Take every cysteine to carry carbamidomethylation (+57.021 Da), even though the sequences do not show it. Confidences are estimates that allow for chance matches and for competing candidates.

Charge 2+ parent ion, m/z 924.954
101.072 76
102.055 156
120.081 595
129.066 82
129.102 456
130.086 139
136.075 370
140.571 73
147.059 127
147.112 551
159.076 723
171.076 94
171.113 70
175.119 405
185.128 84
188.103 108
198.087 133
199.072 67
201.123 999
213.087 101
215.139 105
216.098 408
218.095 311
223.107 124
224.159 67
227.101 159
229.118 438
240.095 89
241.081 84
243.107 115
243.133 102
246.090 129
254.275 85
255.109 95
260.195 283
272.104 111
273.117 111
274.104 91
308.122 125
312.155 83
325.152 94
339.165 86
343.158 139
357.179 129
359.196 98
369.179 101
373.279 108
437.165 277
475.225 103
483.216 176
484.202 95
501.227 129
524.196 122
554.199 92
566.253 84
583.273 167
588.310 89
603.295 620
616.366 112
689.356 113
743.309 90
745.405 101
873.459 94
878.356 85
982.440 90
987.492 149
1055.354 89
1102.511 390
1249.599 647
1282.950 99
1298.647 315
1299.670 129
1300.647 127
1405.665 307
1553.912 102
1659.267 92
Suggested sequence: DLNTGVFN(+0.98)NQENEILK, 90%; alternatively DLNTGVFNN(+0.98)QENEILK, 5%
PTMs: deamidation on N8; Formula: C79H125N21O30; Monoisotopic mass: 1847.8901 Da; Bond coverage: 10 of 15; Source protein: Potassium/sodium hyperpolarization-activated cyclic nucleotide-gated channel 1 (HCN1, O60741); Protein positions: 608-623; Organism: Homo sapiens; Neutral mass: 1847.893 Da; Order taken from the database: D1-L2, T4-G5, F7-N9, N12-E13
Labelled peaks (top candidate): 201.123 a2, 1249.599 y10, 120.081 imm. F, 147.112 y1, 129.102 y1-18, 229.118 b2, 260.195 y2, 483.216 b5-18, 583.273 b6-17, 102.055 imm. E, 343.158 b3, 130.086 y1-17, 501.227 b5, 616.366 y5, 273.117 internal NTG, 373.279 y3, 745.405 y6, 255.109 internal NTG-18, 484.202 b5-17, 873.459 y7, 325.152 b3-18, 101.072 imm. Q

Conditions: Origin (species): Homo sapiens. Sample details: run type: fraction series; material: post-mortem brain tissue; clinical group: dementia; fraction: ERLIC fraction 13. Proteins were proteolysed with trypsin. Fragmented using HCD.